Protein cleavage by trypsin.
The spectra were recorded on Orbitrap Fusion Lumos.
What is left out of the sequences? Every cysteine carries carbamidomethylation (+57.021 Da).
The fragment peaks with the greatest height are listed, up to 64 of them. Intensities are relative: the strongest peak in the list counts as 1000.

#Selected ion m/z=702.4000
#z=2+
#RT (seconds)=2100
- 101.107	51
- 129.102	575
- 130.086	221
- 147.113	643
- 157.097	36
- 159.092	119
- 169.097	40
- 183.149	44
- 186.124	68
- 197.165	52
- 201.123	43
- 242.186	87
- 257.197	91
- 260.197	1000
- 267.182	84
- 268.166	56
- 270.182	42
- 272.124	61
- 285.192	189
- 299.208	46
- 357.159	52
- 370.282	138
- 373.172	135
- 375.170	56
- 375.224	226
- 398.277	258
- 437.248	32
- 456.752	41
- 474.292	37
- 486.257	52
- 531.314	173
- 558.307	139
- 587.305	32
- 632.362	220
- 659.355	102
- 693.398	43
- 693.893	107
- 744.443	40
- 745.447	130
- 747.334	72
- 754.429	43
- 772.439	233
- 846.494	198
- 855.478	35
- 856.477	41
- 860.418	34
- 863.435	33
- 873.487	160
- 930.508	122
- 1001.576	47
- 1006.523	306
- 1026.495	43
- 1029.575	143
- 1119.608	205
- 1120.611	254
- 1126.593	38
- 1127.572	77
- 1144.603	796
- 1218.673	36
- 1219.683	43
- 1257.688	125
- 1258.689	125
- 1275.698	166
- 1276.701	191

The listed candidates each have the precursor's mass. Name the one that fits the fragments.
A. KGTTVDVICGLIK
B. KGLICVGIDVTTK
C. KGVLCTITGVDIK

KGVLCTITGVDIK, option C. Count the b and y ions that match: 7 for A, 6 for B and 24 for C.

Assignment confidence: firm, 99%
Peak identities:
- y1+, 147.113
- y2+, 260.197
- y3+, 375.224
- y4+, 474.292
- y5+, 531.314
- y6+, 632.362
- y7+, 745.447
- y8+, 846.494
- y9+, 1006.523
- y10+, 1119.608
- y11+, 1218.673
- y12+, 1275.698
- b2+, 186.124
- b3+, 285.192
- b4+, 398.277
- b5+, 558.307
- b6+, 659.355
- b7+, 772.439
- b8+, 873.487
- b8++, 437.248
- b9+, 930.508
- b10+, 1029.575
- b11+, 1144.603
- b12+, 1257.688
- y1-H2O+, 129.102
- y1-NH3+, 130.086
- y2-H2O+, 242.186
- b2-NH3+, 169.097
- b3-H2O+, 267.182
- b3-NH3+, 268.166
- b7-H2O+, 754.429
- b8-H2O+, 855.478
- b9-H2O++, 456.752
- b11-H2O+, 1126.593
- b11-NH3+, 1127.572
- a1+, 101.107
- a3+, 257.197
- a4+, 370.282
- a7+, 744.443
- a10+, 1001.576
- p-H2O++, 693.398
- p-NH3++, 693.893
- int. GV, 157.097
- int. GVL, 270.182
- int. GVD, 272.124
- int. LCT-H2O, 357.159
- int. TGVD, 373.172
- int. LCT, 375.170
- y10+ iso1, 1120.611
- y11+ iso1, 1219.683
- b12+ iso1, 1258.689
- y12+ iso1, 1276.701